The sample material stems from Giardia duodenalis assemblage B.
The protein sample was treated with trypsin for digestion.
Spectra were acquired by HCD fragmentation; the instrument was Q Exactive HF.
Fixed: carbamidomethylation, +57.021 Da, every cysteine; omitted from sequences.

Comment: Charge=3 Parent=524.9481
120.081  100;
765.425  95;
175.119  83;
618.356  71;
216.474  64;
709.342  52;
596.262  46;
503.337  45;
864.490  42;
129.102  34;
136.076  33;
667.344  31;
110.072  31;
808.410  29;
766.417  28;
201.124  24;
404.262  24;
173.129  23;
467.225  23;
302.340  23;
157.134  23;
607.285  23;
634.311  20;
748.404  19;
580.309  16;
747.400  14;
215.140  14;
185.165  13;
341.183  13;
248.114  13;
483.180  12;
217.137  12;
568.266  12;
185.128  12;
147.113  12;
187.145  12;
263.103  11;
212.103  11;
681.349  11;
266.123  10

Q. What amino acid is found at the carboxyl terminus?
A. R = arginine.

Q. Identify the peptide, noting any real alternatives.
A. GAHGCLLVFDVTKR
Conf.: near certain

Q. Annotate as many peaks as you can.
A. immonium H (110.072); immonium F (120.081); internal VT-CO (173.129); y1 (175.119); internal VT (201.124); b3-H2O (248.114); internal FD (263.103); b3 (266.123); y3 (404.262); b5 (483.180); y4 (503.337); a6 (568.266); b6 (596.262); y5 (618.356); a7 (681.349); b7 (709.342); y6-NH3 (748.404); y6 (765.425); b8 (808.410); y7 (864.490)

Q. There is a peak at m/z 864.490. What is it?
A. The peak at m/z 864.490 is the ion y7, which here means the last 7 residues (VFDVTKR), charge 1+.